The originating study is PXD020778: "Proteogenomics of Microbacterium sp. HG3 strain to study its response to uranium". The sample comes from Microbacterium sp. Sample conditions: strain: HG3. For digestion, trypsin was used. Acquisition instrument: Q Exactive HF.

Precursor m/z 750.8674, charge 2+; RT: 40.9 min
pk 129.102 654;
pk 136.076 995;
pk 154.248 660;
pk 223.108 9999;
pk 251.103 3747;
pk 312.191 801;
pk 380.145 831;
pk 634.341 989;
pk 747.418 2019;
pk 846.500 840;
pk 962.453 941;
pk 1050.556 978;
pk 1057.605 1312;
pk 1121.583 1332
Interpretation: SYEAGM[+15.9949]VLTGTEVK (0.90)
Molecular formula: C64H105N15O24S; Monoisotopic mass: 1499.7178 Da; Mass error: +1.7 ppm; Intensity explained: 86%; Backbone bonds with an ion: 6 of 13; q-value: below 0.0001; Source protein: SsrA-binding protein SmpB (smpB, A0ACD4B9S3); Residues: 25-38; Measured neutral mass: 1499.720 Da; Residues the ladder does not order: S1-Y2, G5-M6, T9-K14
Ions assigned:
m/z 634.341: y6+
m/z 747.418: y7+
m/z 846.500: y8+
m/z 1050.556: y10+
m/z 1121.583: y11+
m/z 251.103: b2+
m/z 380.145: b3+
m/z 129.102: y1-H2O+
m/z 223.108: a2+
m/z 136.076: Y immonium